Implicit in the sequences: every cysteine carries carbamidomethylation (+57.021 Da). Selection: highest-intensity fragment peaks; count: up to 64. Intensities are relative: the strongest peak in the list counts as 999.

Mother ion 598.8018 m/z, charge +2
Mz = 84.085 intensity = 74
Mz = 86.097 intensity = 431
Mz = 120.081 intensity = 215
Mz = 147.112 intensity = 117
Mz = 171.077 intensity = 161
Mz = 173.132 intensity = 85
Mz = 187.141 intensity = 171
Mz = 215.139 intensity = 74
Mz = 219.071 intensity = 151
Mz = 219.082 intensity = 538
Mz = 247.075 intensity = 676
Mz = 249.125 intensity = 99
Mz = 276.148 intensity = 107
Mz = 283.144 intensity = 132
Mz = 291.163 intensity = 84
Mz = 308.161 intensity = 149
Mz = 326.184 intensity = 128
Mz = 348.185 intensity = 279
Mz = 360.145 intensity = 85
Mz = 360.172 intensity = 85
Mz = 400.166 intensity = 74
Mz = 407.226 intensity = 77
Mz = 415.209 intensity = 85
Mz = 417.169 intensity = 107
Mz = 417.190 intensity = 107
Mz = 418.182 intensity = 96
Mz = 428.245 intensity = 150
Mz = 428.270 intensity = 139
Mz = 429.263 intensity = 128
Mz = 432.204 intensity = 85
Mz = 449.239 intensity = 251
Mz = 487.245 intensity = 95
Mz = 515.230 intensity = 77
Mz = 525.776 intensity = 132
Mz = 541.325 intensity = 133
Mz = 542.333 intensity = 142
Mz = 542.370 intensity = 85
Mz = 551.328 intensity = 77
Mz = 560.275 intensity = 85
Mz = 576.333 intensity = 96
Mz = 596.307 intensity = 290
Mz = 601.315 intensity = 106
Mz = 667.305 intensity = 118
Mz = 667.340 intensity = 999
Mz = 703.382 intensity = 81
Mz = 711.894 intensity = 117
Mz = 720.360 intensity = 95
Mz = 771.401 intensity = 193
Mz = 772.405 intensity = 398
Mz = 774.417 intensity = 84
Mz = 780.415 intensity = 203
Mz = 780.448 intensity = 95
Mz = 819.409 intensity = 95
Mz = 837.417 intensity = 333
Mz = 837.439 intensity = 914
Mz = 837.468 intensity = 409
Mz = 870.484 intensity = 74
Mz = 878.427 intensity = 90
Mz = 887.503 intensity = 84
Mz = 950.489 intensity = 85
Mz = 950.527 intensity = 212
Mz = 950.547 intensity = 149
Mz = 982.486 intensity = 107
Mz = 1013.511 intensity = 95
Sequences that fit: {"DMIGIAFTGSGK": 0.90}
Modified residues: none; Molecular formula: C52H85N13O17S; Monoisotopic mass: 1195.5907 Da; Explained intensity: 46%; Bond coverage: 9 of 11; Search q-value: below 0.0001; Species: Homo sapiens
Identified fragments: [(147.112, "y1"), (291.163, "y3"), (348.185, "y4"), (449.239, "y5"), (596.307, "y6"), (667.340, "y7"), (780.415, "y8"), (837.439, "y9"), (950.527, "y10"), (247.075, "b2"), (432.204, "y5-NH3"), (219.082, "a2"), (86.097, "imm. L/I"), (120.081, "imm. F")]

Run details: Organism: Homo sapiens. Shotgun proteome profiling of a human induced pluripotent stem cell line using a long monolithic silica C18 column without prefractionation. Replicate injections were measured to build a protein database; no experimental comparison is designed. Recorded for this sample: material: induced pluripotent stem cells; strain: 32R1-P32. Digest: trypsin. Data acquired on TripleTOF 5600.